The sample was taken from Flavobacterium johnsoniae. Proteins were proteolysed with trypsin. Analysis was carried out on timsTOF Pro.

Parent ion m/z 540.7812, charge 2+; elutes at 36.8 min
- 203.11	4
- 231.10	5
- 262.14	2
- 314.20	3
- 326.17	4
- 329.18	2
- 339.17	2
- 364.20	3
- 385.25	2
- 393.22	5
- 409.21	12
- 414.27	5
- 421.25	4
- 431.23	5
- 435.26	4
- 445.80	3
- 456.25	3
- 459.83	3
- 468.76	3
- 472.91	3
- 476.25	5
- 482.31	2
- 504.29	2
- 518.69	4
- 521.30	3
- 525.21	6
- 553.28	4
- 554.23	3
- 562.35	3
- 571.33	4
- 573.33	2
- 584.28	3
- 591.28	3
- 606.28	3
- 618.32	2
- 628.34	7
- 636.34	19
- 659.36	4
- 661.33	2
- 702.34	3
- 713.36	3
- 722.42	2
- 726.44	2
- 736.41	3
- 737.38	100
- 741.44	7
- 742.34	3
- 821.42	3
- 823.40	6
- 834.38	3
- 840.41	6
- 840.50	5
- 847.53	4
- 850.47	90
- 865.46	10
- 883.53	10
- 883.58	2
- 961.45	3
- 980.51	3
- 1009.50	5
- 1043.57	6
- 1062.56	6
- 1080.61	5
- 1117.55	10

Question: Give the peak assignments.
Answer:
- 262.14: y2 +DK
- 409.21: y3 +F
- 636.34: y5 +NL
- 737.38: y6 +T
- 850.47: y7 +I
- 231.10: b2 +TE
- 504.29: y4-H2O
- 618.32: y5-H2O
- 326.17: b3-H2O
- 329.18: internal ITN
- 476.25: internal TNLF

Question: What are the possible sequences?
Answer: TEITNLFDK (near certain, 99%)